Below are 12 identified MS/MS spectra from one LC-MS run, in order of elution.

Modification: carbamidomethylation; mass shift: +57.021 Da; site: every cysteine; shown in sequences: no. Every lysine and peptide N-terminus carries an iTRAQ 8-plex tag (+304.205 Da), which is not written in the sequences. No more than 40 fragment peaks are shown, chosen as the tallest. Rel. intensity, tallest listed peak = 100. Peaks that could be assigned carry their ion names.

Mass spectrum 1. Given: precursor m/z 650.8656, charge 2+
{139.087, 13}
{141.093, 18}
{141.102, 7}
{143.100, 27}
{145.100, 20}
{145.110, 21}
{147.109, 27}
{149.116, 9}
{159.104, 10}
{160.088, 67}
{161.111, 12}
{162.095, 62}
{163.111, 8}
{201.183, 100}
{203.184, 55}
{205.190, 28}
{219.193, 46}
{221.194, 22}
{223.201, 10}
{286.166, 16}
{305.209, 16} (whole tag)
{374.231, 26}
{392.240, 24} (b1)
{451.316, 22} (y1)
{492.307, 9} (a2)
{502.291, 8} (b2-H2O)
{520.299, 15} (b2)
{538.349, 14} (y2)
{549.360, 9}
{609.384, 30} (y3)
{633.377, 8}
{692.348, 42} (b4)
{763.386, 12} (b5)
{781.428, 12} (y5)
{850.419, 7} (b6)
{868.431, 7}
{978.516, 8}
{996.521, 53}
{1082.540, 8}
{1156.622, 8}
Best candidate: SQGDASK
Probability correct: 99%
Theoretical neutral mass: 1299.7244 Da; Protein match: Filamin-A (FLNA, P21333); Order not fixed by the main ion series: G3-D4

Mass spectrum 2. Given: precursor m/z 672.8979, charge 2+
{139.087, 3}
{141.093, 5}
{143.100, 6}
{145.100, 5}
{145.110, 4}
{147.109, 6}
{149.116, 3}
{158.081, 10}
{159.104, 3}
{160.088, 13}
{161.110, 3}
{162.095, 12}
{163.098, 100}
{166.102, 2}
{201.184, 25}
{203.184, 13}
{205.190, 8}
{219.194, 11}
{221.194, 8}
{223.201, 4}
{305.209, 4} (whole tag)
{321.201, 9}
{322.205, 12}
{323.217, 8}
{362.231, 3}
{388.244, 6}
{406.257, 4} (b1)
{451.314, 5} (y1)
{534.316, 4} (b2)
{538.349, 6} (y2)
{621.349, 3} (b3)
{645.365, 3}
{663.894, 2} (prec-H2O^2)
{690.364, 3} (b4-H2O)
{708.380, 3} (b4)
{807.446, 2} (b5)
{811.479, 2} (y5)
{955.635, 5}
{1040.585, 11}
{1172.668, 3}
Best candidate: TQSSVSK
Probability correct: 90%
Theoretical neutral mass: 1343.7870 Da; Protein match: Synaptopodin-2 (SYNPO2, Q9UMS6); Order not fixed by the main ion series: none

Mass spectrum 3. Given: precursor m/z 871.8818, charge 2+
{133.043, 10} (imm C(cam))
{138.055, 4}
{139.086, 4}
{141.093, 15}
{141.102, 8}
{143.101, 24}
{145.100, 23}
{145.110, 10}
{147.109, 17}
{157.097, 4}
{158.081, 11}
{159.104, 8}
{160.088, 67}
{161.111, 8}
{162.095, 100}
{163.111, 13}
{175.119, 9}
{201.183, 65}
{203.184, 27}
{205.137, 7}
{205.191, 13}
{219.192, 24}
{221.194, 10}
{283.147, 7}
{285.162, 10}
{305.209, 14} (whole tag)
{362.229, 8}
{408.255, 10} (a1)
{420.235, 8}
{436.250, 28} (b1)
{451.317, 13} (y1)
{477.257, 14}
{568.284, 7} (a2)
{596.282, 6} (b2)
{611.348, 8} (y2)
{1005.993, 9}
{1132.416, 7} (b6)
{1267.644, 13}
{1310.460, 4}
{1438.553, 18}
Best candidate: MCSCCECK
Probability correct: 90%
Theoretical neutral mass: 1741.7539 Da; Protein match: Collagen alpha-1(VI) chain (COL6A1, P12109); Order not fixed by the main ion series: S3-E6

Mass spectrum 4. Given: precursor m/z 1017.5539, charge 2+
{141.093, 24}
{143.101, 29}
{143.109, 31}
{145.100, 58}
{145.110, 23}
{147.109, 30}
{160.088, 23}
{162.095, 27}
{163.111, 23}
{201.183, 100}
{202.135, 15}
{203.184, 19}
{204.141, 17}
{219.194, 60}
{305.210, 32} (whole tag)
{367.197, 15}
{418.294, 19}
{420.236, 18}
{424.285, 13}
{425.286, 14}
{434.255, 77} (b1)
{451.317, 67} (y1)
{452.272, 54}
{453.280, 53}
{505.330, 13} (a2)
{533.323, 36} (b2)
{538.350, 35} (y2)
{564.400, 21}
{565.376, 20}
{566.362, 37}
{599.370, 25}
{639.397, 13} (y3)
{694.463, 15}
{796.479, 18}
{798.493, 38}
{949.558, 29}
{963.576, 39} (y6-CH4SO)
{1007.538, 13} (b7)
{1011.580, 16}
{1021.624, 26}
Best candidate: EVSTNTAM[Oxidation]IQTSK
Probability correct: 99%
Theoretical neutral mass: 2033.0924 Da; Protein match: Keratin, type I cytoskeletal 13 (KRT13, P13646); Order not fixed by the main ion series: S3-A7, M8-Q10

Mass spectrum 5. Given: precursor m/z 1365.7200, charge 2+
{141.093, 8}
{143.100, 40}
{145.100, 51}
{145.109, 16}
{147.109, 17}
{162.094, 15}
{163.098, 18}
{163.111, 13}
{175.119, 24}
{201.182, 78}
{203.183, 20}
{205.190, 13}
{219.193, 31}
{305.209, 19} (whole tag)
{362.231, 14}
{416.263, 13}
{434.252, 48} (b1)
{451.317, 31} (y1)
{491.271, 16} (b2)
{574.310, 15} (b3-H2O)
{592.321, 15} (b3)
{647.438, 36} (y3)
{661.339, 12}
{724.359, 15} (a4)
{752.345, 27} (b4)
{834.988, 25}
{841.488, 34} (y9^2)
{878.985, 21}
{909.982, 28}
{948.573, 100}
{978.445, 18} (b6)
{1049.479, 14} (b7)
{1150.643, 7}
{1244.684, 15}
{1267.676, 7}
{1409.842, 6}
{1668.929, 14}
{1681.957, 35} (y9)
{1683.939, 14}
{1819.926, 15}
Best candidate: EGTCPEAPTDECKPVK
Probability correct: 90%
Theoretical neutral mass: 2729.4132 Da; Protein match: Serotransferrin (TF, P02787); Order not fixed by the main ion series: P5-E6, P8-K13, P14-V15

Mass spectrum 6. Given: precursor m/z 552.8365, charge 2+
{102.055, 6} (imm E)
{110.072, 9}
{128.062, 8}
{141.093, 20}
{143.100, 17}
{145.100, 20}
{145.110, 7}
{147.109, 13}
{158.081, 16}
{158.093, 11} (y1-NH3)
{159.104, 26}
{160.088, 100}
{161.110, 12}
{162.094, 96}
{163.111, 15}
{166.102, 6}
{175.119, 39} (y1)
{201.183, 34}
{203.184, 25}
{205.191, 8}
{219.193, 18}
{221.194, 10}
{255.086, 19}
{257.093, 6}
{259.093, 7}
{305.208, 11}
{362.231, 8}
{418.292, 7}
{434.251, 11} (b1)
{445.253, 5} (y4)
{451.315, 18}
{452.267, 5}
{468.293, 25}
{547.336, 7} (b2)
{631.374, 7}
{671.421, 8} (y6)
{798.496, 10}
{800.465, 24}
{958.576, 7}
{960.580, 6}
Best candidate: ELIAQAR
Probability correct: 90%
Theoretical neutral mass: 1103.6606 Da; Protein match: Laminin subunit alpha-5 (LAMA5, O15230); Order not fixed by the main ion series: A4-A6

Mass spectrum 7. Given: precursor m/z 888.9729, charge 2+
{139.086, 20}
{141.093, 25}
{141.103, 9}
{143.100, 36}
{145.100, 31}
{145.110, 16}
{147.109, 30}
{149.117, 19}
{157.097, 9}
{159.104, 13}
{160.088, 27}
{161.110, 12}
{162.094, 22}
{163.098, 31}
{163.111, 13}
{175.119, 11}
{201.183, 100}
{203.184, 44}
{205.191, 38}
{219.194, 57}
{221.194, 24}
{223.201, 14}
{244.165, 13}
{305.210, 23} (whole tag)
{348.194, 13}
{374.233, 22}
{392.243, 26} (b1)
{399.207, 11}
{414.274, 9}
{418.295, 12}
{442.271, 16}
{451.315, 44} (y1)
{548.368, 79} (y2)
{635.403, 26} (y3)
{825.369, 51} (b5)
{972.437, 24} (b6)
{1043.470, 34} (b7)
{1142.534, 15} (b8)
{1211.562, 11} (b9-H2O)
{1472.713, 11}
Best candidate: STGCDFAVSPK
Probability correct: 99%
Theoretical neutral mass: 1775.9337 Da; Protein match: Succinyl-CoA:3-ketoacid coenzyme A transferase 1, mitochondrial (OXCT1, P55809); Order not fixed by the main ion series: T2-D5

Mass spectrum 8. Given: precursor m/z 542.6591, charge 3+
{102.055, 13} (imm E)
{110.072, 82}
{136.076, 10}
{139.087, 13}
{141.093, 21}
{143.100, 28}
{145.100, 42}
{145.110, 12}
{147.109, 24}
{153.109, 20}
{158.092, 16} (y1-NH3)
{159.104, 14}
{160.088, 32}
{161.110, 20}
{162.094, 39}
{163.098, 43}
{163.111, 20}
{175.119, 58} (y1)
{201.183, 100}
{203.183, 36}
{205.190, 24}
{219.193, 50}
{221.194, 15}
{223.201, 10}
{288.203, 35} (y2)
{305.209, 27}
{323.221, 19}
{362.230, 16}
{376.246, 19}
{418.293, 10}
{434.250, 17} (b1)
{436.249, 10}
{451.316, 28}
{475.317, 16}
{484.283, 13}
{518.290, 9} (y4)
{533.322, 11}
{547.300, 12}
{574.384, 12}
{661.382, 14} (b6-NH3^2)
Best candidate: EKIETELR
Probability correct: 90%
Theoretical neutral mass: 1624.9609 Da; Protein match: 14-3-3 protein zeta/delta (YWHAZ, P63104); Order not fixed by the main ion series: K2-E4, T5-E6

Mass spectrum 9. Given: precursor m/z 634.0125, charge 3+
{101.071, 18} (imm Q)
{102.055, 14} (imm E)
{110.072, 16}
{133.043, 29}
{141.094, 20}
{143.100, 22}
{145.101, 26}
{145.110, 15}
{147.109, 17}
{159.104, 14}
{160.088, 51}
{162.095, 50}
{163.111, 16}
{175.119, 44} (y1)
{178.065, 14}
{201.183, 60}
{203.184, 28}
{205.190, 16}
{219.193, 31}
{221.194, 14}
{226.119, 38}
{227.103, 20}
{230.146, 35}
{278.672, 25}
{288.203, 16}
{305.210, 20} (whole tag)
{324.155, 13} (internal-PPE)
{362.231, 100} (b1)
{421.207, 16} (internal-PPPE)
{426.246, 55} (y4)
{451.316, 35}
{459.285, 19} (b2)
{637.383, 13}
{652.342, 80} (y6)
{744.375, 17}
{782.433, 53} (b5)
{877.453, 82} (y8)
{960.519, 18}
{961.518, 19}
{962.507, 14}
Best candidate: GPPPELQPQPEGPPR
Probability correct: 99%
Theoretical neutral mass: 1899.0157 Da; Protein match: Laminin subunit alpha-5 (LAMA5, O15230); Order not fixed by the main ion series: P3-E5, L6-Q7, P8-Q9, P10-E11, G12-P14

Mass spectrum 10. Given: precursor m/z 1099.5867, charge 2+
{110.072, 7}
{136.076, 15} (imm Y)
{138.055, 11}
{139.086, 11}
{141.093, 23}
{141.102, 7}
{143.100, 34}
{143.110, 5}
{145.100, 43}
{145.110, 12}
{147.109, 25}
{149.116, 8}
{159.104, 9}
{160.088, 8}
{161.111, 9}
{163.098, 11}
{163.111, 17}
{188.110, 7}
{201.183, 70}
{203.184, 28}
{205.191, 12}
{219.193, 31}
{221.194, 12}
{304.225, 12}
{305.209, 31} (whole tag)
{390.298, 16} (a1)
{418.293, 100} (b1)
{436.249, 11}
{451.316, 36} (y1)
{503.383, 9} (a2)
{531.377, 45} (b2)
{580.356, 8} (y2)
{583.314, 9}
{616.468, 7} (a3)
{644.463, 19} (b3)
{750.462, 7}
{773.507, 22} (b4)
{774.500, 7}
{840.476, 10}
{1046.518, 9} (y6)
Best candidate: LLLEYTDSSYEEK
Probability correct: 99%
Theoretical neutral mass: 2197.1616 Da; Order not fixed by the main ion series: Y5-D7, S8-E11

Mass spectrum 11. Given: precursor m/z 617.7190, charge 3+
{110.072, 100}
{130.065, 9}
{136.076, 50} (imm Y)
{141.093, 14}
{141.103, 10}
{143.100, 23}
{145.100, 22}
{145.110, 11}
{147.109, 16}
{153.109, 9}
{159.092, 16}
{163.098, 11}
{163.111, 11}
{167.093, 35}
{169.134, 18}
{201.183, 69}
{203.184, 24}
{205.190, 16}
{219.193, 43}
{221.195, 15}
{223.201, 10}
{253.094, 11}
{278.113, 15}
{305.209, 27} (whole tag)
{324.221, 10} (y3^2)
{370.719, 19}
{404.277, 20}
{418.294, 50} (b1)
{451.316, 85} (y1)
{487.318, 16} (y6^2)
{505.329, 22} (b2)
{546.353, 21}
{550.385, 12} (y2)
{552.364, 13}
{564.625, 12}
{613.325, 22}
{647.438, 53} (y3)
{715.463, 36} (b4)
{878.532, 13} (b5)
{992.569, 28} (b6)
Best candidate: LSPIYNLVPVK
Probability correct: 99%
Theoretical neutral mass: 1850.1491 Da; Protein match: Complement component C9 (C9, P02748); Order not fixed by the main ion series: P3-I4, L7-V8

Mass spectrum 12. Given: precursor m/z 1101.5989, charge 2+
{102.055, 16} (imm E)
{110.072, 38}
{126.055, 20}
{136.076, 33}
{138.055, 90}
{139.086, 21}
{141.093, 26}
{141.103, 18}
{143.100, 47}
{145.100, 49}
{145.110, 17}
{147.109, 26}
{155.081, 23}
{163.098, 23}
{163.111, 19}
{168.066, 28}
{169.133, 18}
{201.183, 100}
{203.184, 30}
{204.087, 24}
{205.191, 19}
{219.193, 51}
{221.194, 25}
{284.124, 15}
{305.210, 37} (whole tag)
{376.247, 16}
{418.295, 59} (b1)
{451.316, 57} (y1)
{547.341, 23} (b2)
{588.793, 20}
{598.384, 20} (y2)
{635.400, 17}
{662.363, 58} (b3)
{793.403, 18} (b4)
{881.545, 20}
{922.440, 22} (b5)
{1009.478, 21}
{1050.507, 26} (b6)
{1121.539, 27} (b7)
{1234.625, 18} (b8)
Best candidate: LEDMEQALSPSVFK
Probability correct: 99%
Theoretical neutral mass: 2201.1863 Da; Protein match: Plasma protease C1 inhibitor (SERPING1, P05155); Order not fixed by the main ion series: S9-V12

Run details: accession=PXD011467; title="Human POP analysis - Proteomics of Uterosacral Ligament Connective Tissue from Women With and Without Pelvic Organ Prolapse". The origin of the sample is Homo sapiens. Conditions of this sample: material: uterosacral ligament connective tissue. enzyme=trypsin. The instrument was Q Exactive.